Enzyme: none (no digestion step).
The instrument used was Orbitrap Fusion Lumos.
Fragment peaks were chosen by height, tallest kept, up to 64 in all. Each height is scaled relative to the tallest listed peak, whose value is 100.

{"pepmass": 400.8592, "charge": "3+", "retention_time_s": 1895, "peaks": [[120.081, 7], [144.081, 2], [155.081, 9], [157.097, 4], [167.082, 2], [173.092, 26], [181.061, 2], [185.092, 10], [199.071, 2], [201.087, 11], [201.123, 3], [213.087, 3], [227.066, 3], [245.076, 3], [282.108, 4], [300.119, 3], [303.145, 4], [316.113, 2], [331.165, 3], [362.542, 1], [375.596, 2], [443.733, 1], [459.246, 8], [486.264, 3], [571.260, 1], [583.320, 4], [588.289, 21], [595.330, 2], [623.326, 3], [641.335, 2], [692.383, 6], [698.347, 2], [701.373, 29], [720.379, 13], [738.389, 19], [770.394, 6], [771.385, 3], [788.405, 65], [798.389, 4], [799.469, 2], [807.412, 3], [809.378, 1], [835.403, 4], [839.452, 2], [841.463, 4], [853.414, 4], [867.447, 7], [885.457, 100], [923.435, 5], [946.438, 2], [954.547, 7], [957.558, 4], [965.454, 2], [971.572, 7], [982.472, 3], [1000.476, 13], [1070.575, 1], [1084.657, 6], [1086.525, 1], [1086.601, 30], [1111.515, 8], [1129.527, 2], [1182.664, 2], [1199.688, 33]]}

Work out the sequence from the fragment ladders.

The precursor m/z of 400.8592 at charge 3+ translates to a neutral mass of 1199.556 Da.

Take water plus a proton (19.018) as the start and read the y series from the C-terminus:
y2 303.145: +284.127 = perhaps F + H (order unknown)
y3 459.246: +156.101 = R
y4 588.289: +129.043 = E
y5 701.373: +113.084 = L/I
y6 788.405: +87.032 = S
y7 885.457: +97.052 = P
y8 1000.476: +115.019 = D
y9 1129.527: +129.051 = E
Step from the last y ion to MH+: 71.04 = A

b series, N-terminal end first, starting from the mass of a proton (1.007):
b2 201.087: +200.080 = perhaps A + E, or C + P (order unknown)
b3 316.113: +115.026 = D

What the steps support is AEDPSLER[284.127]; they leave the rest open. Read L as L or I.

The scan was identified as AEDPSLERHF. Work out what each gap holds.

HF accounts for the 284.127 gap (calc. 284.127).
Calculated mass 1199.557 Da; observed 1199.556 Da.

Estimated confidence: 99%
Labelled peaks: {"120.081": "imm F", "157.097": "int. PS-CO", "167.082": "int. PS-H2O", "173.092": "a2", "185.092": "int. PS", "201.087": "b2", "201.123": "int. SL", "213.087": "int. DP", "227.066": "int. ED-H2O", "245.076": "int. ED", "282.108": "int. DPS-H2O", "300.119": "int. DPS", "303.145": "y2", "316.113": "b3", "459.246": "y3", "486.264": "int. SLER", "571.260": "y4-NH3", "583.320": "int. PSLER", "588.289": "y4", "701.373": "y5", "720.379": "int. PSLERH", "770.394": "y6-H2O", "771.385": "y6-NH3", "788.405": "y6", "867.447": "y7-H2O", "885.457": "y7", "982.472": "y8-H2O", "1000.476": "y8", "1111.515": "y9-H2O", "1129.527": "y9"}